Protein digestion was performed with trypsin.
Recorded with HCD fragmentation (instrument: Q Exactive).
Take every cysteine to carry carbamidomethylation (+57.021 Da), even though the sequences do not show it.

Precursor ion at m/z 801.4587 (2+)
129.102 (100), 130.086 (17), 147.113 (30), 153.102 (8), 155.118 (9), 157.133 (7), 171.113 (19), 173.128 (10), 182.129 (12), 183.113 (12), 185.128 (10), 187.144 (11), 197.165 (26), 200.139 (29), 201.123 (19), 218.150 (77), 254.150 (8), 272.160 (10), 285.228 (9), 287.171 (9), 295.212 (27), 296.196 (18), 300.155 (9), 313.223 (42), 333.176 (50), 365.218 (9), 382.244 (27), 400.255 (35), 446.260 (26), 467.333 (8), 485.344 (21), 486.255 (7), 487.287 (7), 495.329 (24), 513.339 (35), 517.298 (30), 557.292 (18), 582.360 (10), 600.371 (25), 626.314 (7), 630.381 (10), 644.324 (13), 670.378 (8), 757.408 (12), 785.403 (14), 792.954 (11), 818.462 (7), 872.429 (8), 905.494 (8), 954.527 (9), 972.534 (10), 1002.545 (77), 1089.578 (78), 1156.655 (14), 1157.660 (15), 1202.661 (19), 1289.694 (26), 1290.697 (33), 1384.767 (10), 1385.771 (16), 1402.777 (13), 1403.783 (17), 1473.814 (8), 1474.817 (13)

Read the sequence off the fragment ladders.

The precursor at m/z 801.4587 with charge 2+ has a neutral mass of 1600.903 Da.

From the C-terminus, the y series, with water plus one proton (19.018) as its origin:
y1 147.113: +128.095 = K
y2 218.150: +71.037 = A
y3 333.176: +115.026 = D
y4 446.260: +113.084 = L/I
y5 517.298: +71.038 = A
y6 630.381: +113.083 = L/I
y8 818.462: +188.081 = perhaps G + M, or S + T (order unknown)
y9 905.494: +87.032 = S
y10 1002.545: +97.051 = P
y11 1089.578: +87.033 = S
y12 1202.661: +113.083 = L/I
y13 1289.694: +87.033 = S
y14 1402.777: +113.083 = L/I
y15 1473.814: +71.037 = A
Spacing between the final y ion and MH+: 128.10 = K

b ladder as read from the N-terminus, with a proton (1.007) as the base:
b2 200.139: +199.132 = perhaps A + K (order unknown)
b3 313.223: +113.084 = L/I
b4 400.255: +87.032 = S
b5 513.339: +113.084 = L/I
b6 600.371: +87.032 = S
b(n) 972.534: +372.163 = maybe W + W
b(n) 1156.655: +184.121 = perhaps A + L/I (order unknown)
b(n) 1384.767: +228.112 = perhaps D + L/I, or E + V, or M + P (order unknown)
From the last b ion to the whole peptide (MH+, less water): 199.13 = perhaps A + K (order unknown)

Reading, N- to C-terminus: KALSLSPS(188.081 Da)LALDAK (unresolved stretches are given as masses). L is written for L/I.

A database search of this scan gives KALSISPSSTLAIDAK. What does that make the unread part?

The gap of 188.081 is ST, calculated 188.080.
Total: 1600.904 Da calculated, 1600.903 Da from the precursor.

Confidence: near certain
Fragment matches: 129.102 [y1-H2O]; 130.086 [y1-NH3]; 147.113 [y1]; 157.133 [internal-AL-CO]; 182.129 [b2-H2O]; 183.113 [b2-NH3]; 185.128 [internal-AL]; 200.139 [b2]; 201.123 [y2-NH3]; 218.150 [y2]; 254.150 [internal-ALS-H2O]; 272.160 [internal-ALS]; 285.228 [a3]; 295.212 [b3-H2O]; 296.196 [b3-NH3]; 300.155 [internal-AID]; 313.223 [b3]; 333.176 [y3]; 382.244 [b4-H2O]; 400.255 [b4]; 446.260 [y4]; 485.344 [a5]; 486.255 [internal-PSSTL]; 495.329 [b5-H2O]; 513.339 [b5]; 517.298 [y5]; 557.292 [internal-PSSTLA]; 582.360 [b6-H2O]; 600.371 [b6]; 630.381 [y6]; 818.462 [y8]; 905.494 [y9]; 954.527 [b10-H2O]; 972.534 [b10]; 1002.545 [y10]; 1089.578 [y11]; 1156.655 [b12]; 1157.660 [b12 isotope]; 1202.661 [y12]; 1289.694 [y13]; 1290.697 [y13 isotope]; 1384.767 [b14]; 1385.771 [b14 isotope]; 1402.777 [y14]; 1403.783 [y14 isotope]; 1473.814 [y15]; 1474.817 [y15 isotope]